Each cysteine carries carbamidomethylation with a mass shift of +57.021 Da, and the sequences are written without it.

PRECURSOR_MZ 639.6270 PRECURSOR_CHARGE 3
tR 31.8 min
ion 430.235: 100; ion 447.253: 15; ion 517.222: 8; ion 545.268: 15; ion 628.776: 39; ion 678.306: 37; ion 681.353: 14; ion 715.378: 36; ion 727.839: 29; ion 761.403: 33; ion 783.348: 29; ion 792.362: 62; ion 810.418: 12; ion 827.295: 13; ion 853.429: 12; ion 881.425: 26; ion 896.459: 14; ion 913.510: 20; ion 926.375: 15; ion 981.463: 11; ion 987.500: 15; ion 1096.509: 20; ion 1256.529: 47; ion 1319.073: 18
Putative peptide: FWEVVCDEHGIDPTGR, probability 99%
PTMs: only the fixed ones | Formula: C84H121N23O27S | Theoretical neutral mass: 1915.8523 Da | Bond coverage: 9 of 15 | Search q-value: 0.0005 | Order taken from the database: F1-W2, E8-H9, G10-I11, P13-R16
Peak labels: y4 = 430.235, y14^2 = 792.362, y11 = 1256.529, y11^2 = 628.776, y12^2 = 678.306, y7 = 715.378, y13^2 = 727.839, y14-H2O^2 = 783.348, y10 = 1096.509, y5 = 545.268, y9 = 981.463

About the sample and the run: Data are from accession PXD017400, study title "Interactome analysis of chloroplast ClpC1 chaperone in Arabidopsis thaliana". Sample organism: Arabidopsis thaliana. Enzyme used for proteolysis: trypsin. Measured on Q Exactive.